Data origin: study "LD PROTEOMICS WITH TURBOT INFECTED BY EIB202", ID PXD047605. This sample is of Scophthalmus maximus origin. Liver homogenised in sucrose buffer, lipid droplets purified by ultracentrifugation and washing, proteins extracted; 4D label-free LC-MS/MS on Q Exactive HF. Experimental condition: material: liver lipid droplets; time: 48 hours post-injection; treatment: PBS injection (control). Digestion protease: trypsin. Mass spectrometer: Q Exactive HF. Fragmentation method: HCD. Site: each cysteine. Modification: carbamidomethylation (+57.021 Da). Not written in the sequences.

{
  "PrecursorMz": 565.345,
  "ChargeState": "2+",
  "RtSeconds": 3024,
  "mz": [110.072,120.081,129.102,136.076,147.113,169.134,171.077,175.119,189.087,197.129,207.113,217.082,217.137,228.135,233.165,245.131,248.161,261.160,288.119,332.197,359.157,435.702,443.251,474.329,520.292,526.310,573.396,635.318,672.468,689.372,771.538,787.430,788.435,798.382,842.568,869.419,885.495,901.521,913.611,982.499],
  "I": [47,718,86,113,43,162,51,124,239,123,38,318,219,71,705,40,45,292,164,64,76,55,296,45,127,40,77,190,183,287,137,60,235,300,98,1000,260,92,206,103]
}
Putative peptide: SEAAVVVLLTK
Conf.: 99%
Molecular formula: C51H92N12O16 | Calculated monoisotopic mass: 1128.6754 Da | Bonds covered: 8 of 10 | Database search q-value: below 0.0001 | Order taken from the database: S1-E2
Labelled peaks:
ion	m/z
y1-H2O	129.10
y1	147.11
a2	189.09
b2	217.08
y2	248.16
b3	288.12
b4	359.16
y4	474.33
y5	573.40
y6	672.47
y7	771.54
y8	842.57
y9	913.61